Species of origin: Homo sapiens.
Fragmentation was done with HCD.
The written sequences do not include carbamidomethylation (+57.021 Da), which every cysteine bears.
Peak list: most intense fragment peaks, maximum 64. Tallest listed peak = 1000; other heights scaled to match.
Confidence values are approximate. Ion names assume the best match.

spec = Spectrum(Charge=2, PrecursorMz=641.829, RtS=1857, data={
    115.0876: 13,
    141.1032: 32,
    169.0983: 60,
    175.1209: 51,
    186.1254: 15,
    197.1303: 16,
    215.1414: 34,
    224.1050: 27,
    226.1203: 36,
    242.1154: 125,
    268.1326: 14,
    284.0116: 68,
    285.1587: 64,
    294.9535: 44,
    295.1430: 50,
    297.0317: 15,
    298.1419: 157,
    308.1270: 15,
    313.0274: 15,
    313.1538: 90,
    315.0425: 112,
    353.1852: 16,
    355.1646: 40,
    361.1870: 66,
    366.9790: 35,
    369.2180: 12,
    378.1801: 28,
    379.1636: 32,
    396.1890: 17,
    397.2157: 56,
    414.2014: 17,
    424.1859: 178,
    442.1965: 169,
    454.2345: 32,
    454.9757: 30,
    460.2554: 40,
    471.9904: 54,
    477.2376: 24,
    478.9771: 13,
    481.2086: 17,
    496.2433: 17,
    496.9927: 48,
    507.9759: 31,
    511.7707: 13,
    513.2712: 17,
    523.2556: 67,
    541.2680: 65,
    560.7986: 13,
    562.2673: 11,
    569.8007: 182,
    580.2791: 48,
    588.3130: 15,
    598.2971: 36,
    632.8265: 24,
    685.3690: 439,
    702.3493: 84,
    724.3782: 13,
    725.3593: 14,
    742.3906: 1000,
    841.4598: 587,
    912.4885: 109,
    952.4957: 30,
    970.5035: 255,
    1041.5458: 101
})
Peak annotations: 175.1209 is y1 +R, 361.1870 is y3 +GE, 460.2554 is y4 +V, 588.3130 is y6 +GA, 685.3690 is y7 +P, 742.3906 is y8 +G, 841.4598 is y9 +V, 970.5035 is y10 +E, 1041.5458 is y11 +A, 569.8007 is y12++ +P, 242.1154 is b3 +SGP, 313.1538 is b4 +A, 442.1965 is b5 +E, 541.2680 is b6 +V, 724.3782 is y8-H2O, 725.3593 is y8-NH3, 952.4957 is y10-H2O, 477.2376 is y10-NH3++, 560.7986 is y12-H2O++, 224.1050 is b3-H2O, 295.1430 is b4-H2O, 424.1859 is b5-H2O, 523.2556 is b6-H2O, 580.2791 is b7-H2O, 285.1587 is a4, 414.2014 is a5, 513.2712 is a6, 632.8265 is precursor-H2O++, 141.1032 is int(PA-CO), 169.0983 is int(PA), 226.1203 is int(GPA), 298.1419 is int(PAE), 355.1646 is int(GPAE), 454.2345 is int(PAEVG)
Rank 1: SGPAEVGPGAVGER
Conf.: 99%
Modifications: none
Elemental formula: C53H87N17O20
Theoretical neutral mass: 1281.6313 Da
Matched intensity: 80%
Cleavages seen: 10 of 13
Protein's organism: Homo sapiens
Neutral mass: 1281.643 Da
Residues whose order the peaks leave open: S1-G2, G9-A10, G12-E13